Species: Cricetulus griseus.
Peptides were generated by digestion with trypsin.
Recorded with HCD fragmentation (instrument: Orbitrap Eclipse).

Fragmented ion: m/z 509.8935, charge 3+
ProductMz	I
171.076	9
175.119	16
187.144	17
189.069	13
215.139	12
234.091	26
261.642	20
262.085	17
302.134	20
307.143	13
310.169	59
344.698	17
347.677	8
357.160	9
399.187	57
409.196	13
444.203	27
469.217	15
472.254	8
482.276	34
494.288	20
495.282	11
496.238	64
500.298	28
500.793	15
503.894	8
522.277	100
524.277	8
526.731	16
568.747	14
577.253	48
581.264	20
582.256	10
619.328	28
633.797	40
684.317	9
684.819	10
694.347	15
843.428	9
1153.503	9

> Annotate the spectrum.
{"y2 +C[+57.0215]K": 307.143, "y3 +H": 444.203, "y4 +H": 581.264, "y5 +I": 694.347, "y5++": 347.677, "y7++ +NE": 469.217, "y8++ +D": 526.731, "y9 +T": 1153.503, "y9++": 577.253, "y10++ +L": 633.797, "y11++ +T": 684.317, "b2 +C[+57.0215]T": 262.085, "y9-NH3++": 568.747, "b3-H2O": 357.160, "a2": 234.091, "prec-H2O+++": 503.894, "y11++ M+1": 684.819}

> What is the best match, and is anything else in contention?
C[+57.0215]TLTDNEIHHC[+57.0215]K
Estimated confidence: 0.99